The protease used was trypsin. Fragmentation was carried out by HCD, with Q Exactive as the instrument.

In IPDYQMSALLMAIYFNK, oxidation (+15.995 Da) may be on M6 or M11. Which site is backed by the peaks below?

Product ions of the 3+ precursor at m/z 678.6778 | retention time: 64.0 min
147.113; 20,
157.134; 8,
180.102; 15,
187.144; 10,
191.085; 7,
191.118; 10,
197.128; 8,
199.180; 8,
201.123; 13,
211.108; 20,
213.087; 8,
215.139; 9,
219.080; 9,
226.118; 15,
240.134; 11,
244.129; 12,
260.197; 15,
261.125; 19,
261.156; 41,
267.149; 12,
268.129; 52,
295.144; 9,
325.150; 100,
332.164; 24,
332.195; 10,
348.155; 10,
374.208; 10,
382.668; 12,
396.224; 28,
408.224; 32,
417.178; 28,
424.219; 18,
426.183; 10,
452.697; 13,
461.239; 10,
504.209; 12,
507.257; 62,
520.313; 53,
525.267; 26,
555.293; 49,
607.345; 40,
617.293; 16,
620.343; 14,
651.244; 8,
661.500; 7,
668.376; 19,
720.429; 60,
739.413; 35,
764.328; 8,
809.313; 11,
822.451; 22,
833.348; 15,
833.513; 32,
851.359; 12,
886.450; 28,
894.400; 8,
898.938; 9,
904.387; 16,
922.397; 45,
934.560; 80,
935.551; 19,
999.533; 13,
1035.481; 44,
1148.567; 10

When tested against y7 at 886.450, b8 at 922.397 and b9 at 1035.481, the placement at M6 holds and the placement at M11 does not. IPDYQM[+15.9949]SALLMAIYFNK, with M6 as the site.

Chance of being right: 0.98
Identified fragments:
mz,ion
147.113,y1
244.129,y2-NH3
261.156,y2
408.224,y3
504.209,internal-PDYQ
617.293,b5
651.244,internal-PDYQM[+15.9949]
764.328,b6
833.348,b7-H2O
851.359,b7
886.450,y7
894.400,a8
904.387,b8-H2O
922.397,b8
999.533,y8
1035.481,b9
1148.567,b10